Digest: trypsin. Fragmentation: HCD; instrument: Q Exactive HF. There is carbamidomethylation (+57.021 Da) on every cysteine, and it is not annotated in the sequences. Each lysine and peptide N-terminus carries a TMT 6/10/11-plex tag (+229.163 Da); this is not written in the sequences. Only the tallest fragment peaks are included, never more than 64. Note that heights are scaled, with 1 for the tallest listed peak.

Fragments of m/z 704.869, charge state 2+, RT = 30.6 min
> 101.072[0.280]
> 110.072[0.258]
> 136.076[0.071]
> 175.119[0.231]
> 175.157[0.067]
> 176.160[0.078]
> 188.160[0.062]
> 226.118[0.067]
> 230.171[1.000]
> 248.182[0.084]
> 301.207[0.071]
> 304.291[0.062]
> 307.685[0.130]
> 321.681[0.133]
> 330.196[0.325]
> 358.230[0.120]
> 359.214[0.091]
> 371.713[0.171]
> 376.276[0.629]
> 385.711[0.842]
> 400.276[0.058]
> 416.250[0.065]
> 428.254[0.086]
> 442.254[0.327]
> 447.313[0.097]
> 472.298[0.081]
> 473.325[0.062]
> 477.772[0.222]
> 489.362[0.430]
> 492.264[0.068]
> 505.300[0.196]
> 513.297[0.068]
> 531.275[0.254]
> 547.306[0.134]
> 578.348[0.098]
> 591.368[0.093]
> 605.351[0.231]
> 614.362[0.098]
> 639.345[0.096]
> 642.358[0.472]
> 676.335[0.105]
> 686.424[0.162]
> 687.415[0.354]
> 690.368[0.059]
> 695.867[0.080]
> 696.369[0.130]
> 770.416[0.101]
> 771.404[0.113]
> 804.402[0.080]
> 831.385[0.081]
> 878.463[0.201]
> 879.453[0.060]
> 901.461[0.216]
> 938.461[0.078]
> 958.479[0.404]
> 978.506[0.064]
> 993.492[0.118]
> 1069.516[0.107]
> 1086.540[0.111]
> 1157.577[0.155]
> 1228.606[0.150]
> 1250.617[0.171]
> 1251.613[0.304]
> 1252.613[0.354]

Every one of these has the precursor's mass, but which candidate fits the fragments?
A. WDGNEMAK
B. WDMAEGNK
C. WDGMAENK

A

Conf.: confident
Ion assignments: 376.276 -> y1; 447.313 -> y2; 878.463 -> y6; 993.492 -> y7; 416.250 -> b1; 531.275 -> b2; 831.385 -> b5; 690.368 -> y4-17; 695.867 -> precursor-18^2+; 230.171 -> tag ion; 696.369 -> precursor-18^2+ 13C